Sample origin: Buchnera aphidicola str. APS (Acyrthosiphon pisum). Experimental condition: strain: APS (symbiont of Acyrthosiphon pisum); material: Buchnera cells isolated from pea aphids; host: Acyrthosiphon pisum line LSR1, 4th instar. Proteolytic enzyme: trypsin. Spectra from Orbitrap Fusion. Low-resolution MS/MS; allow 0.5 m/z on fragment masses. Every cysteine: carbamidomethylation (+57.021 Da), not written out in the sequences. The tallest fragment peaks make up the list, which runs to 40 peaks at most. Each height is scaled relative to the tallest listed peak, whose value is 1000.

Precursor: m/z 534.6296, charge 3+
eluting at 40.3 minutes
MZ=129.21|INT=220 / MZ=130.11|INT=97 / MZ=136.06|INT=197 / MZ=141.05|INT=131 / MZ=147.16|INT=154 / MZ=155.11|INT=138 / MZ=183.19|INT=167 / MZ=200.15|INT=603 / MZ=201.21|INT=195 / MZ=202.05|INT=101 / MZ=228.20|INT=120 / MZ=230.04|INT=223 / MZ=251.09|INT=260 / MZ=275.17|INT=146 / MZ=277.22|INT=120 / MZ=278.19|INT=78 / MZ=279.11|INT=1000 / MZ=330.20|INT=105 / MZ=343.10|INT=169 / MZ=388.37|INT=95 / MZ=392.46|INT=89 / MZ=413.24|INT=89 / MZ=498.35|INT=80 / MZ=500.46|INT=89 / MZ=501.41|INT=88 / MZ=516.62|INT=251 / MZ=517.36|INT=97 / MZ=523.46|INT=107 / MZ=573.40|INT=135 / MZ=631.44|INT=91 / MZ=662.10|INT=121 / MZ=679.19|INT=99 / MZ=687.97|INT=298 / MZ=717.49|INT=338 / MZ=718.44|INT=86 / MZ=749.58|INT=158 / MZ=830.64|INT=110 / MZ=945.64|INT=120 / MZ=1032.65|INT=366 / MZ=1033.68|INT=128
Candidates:
1. NINDISDISELLKK	0.99
Monoisotopic mass: 1600.8672 Da
Precursor mass error: -0.1 ppm
Explained intensity: 38%
Backbone bonds with an ion: 10 of 13
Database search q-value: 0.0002
Source protein: Inorganic pyrophosphatase (ppa, P57190)
Location: 120-133
Neutral mass: 1600.867 Da
Labelled peaks: 147.16 [y(1)]; 200.15 [a(2)]; 228.20 [b(2)]; 275.17 [y(2)]; 388.37 [y(3)]; 501.41 [y(4)]; 573.40 [y(10)++]; 687.97 [y(12)++]; 717.49 [y(6)]; 718.44 [y(6) 13C]; 830.64 [y(7)]; 945.64 [y(8)]; 1032.65 [y(9)]; 1033.68 [y(9) 13C]